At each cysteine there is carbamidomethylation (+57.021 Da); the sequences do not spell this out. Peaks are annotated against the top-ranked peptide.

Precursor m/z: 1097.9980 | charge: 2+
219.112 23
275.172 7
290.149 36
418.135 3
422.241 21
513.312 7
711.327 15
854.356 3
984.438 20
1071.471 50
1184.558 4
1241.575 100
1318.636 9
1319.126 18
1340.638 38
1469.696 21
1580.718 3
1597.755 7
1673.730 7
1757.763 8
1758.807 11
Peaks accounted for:
219.112	b2
275.172	y3
290.149	b3
418.135	int CQE
422.241	y4
711.327	y7
854.356	b7
984.438	y9
1071.471	y10
1184.558	y11
1241.575	y12
1340.638	y13
1469.696	y14
1580.718	y15-NH3
1597.755	y15
1757.763	y16
Possible peptides:
- FAAFCQEVGLSSWSSDFGAK selected as M+1 (confidence 90%)
Molecular formula: C99H140N24O31S | Calculated mass: 2192.9837 Da | Matched intensity: 87% | Precursor neutral mass: 2193.981 Da (M+1 peak) | Order not shown by the fragments: F1-A2, S12-W13, S14-D16, G18-K20

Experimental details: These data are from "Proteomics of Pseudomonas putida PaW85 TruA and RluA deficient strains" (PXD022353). The biological source of the sample is Pseudomonas putida KT2440. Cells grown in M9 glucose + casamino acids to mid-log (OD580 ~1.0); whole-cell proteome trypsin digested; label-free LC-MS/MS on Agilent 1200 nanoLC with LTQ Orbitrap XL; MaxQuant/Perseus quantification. Sample details: strain: PaW85 (KT2440 isogenic); material: whole cells; genotype: truA deletion; medium: M9 glucose + casamino acids; time: mid-log phase. The protease used was trypsin. Measured on LTQ Orbitrap XL.